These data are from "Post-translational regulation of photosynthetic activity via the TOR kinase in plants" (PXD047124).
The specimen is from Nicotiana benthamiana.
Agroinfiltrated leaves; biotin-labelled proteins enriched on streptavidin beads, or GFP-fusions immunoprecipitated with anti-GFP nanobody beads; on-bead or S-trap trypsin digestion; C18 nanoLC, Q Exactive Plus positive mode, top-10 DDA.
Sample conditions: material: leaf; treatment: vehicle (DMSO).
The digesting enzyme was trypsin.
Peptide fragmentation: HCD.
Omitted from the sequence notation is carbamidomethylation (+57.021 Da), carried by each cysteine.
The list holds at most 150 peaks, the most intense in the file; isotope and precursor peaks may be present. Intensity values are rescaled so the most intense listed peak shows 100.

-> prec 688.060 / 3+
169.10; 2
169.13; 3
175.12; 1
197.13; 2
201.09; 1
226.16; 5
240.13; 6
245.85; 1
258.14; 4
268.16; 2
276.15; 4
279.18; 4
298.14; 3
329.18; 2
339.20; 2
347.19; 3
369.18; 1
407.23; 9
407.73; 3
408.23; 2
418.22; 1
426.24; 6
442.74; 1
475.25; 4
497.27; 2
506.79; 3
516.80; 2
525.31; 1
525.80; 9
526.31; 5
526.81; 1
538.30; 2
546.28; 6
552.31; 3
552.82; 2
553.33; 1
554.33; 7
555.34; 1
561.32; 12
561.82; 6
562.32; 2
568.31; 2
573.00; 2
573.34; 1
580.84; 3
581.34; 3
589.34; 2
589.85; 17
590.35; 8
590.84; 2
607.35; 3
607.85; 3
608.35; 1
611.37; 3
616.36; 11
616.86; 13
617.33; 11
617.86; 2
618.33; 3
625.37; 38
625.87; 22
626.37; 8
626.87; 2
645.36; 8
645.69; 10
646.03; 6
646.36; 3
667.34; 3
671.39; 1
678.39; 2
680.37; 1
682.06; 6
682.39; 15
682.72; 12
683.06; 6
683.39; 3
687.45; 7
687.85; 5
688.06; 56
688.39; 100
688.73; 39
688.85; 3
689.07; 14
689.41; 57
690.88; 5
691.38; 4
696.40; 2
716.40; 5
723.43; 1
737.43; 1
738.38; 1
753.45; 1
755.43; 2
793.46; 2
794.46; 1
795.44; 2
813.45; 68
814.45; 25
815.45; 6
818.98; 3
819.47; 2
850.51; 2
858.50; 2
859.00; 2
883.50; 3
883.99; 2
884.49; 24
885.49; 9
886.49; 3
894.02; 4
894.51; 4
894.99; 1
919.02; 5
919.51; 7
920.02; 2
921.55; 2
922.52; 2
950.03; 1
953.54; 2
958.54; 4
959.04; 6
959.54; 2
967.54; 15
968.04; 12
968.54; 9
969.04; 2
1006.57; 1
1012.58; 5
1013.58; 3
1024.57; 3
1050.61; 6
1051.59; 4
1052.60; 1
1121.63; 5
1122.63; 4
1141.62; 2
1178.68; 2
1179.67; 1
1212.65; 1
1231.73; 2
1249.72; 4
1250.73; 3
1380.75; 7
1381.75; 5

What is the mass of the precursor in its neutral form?
2061.158 Da, which is the difference m/z − 1.00728 multiplied by 3.

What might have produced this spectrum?
KPAEKKPAAEKAPVAAGAAEK
Conf.: 99%

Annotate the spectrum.
169.10 = int(PA) | 169.13 = int(PV-CO) | 197.13 = int(PV) | 201.09 = int(AE) | 226.16 = b2 | 240.13 = int(PAA) | 258.14 = y2-H2O | 268.16 = int(APV) | 276.15 = y2 | 279.18 = b3-H2O | 298.14 = int(PAE) | 329.18 = y3-H2O | 339.20 = int(APVA) | 347.19 = y3 | 369.18 = int(PAAE) | 407.23 = y9 2+ | 407.73 = y9 2+ iso1 | 408.23 = y9 2+ iso2 | 418.22 = y4 | 426.24 = b4 | 442.74 = y10 2+ | 475.25 = y5 | 497.27 = int(PAAEK) | 506.79 = y11 2+ | 516.80 = b10-H2O 2+ | 525.80 = b10 2+ | 526.31 = b10 2+ iso1 | 526.81 = b10 2+ iso2 | 546.28 = y6 | 554.33 = b5 | 555.34 = b5 iso1 | 568.31 = int(PAAEKA) | 580.84 = b11-H2O 2+ | 581.34 = b11-NH3 2+ | 589.34 = y18 3+ | 589.85 = b11 2+ | 590.35 = b11 2+ iso1 | 616.36 = b12-H2O 2+ | 616.86 = b12-NH3 2+ | 617.33 = y7 | 625.37 = b12 2+ | 625.87 = b12 2+ iso1 | 626.37 = b12 2+ iso2 | 626.87 = b12 2+ iso3 | 645.36 = y20 3+ | 645.69 = y20 3+ iso1 | 646.03 = y20 3+ iso2 | 646.36 = y20 3+ iso3 | 682.06 = prec-H2O 3+ | 682.39 = prec-NH3 3+ | 682.72 = prec-NH3 3+ iso1 | 683.06 = prec-NH3 3+ iso2 | 683.39 = prec-NH3 3+ iso3 | 688.06 = prec 3+ | 688.39 = prec 3+ iso1 | 688.73 = prec 3+ iso2 | 689.07 = prec 3+ iso3 | 690.88 = y15 2+ | 691.38 = y15 2+ iso1 | 716.40 = y8 | 723.43 = b14 2+ | 795.44 = y9-H2O | 813.45 = y9 | 814.45 = y9 iso1 | 815.45 = y9 iso2 | 818.98 = y17 2+ | 850.51 = b8 | 858.50 = b18 2+ | 859.00 = b18 2+ iso1 | 883.50 = y18 2+ | 884.49 = y10 | 885.49 = y10 iso1 | 886.49 = y10 iso2 | 894.02 = b19 2+ | 894.51 = b19 2+ iso1 | 919.02 = y19 2+ | 921.55 = b9 | 950.03 = b20-NH3 2+ | 958.54 = b20 2+ | 959.04 = y20-NH3 2+ | 959.54 = y20-NH3 2+ iso1 | 967.54 = y20 2+ | 968.04 = y20 2+ iso1 | 968.54 = y20 2+ iso2 | 969.04 = y20 2+ iso3 | 1012.58 = y11 | 1013.58 = y11 iso1 | 1050.61 = b10 | 1141.62 = y12 | 1178.68 = b11 | 1212.65 = y13 | 1231.73 = b12-H2O | 1249.72 = b12 | 1250.73 = b12 iso1 | 1380.75 = y15 | 1381.75 = y15 iso1